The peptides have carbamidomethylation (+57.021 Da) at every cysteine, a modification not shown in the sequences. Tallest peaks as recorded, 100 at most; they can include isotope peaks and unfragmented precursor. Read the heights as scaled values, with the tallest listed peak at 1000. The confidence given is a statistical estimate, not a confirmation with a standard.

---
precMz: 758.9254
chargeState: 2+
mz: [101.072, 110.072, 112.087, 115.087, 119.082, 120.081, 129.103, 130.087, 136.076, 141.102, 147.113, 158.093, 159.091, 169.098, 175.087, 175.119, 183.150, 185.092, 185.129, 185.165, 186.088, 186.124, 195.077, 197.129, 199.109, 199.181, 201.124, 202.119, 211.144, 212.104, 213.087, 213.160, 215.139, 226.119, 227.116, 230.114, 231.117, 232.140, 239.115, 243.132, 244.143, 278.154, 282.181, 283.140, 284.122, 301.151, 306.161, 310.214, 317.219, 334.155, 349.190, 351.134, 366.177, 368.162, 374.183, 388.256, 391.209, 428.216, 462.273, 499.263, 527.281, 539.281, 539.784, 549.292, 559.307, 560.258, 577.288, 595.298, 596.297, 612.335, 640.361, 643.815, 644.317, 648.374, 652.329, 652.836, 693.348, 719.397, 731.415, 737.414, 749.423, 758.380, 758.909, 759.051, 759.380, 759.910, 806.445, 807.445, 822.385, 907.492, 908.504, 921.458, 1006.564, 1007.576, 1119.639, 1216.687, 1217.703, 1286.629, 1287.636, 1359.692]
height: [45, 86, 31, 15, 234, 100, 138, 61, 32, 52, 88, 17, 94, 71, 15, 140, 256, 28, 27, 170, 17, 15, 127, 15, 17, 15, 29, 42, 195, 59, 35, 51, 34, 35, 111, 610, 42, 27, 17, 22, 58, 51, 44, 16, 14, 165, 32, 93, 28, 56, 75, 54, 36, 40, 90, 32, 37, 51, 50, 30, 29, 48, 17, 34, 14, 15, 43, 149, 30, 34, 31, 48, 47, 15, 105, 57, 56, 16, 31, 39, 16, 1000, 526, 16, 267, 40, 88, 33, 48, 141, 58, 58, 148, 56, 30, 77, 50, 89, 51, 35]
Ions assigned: 147.113 -> y1, 278.154 -> y2, 349.190 -> y3, 462.273 -> y4, 648.374 -> y6, 749.423 -> y7, 806.445 -> y8, 907.492 -> y9, 1006.564 -> y10, 1119.639 -> y11, 1216.687 -> y12, 230.114 -> b2, 301.151 -> b3, 129.103 -> y1-H2O, 130.087 -> y1-NH3, 731.415 -> y7-H2O, 212.104 -> b2-H2O, 213.087 -> b2-NH3, 283.140 -> b3-H2O, 284.122 -> b3-NH3, 202.119 -> a2, 282.181 -> internal-API, 310.214 -> internal-PIV, 101.072 -> imm. Q, 231.117 -> b2 isotope, 807.445 -> y8 isotope, 1007.576 -> y10 isotope
Best match: TQAPIVTGTSVIAMK - 99%
Calculated mass: 1515.8331 Da; Precursor mass error: +2.1 ppm; Explained intensity: 28%; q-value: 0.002; From protein: Proteasome subunit beta (pcb-7, Q7S0B8); Protein's organism: Neurospora crassa; Neutral mass: 1515.836 Da; Specificity: one end was not made by the enzyme; Order not shown by the fragments: T1-Q2, S10-V11

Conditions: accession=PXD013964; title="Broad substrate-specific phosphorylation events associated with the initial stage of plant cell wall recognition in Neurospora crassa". Taxon: Neurospora crassa. Digestion was done with trypsin. Analysis was carried out on Q Exactive.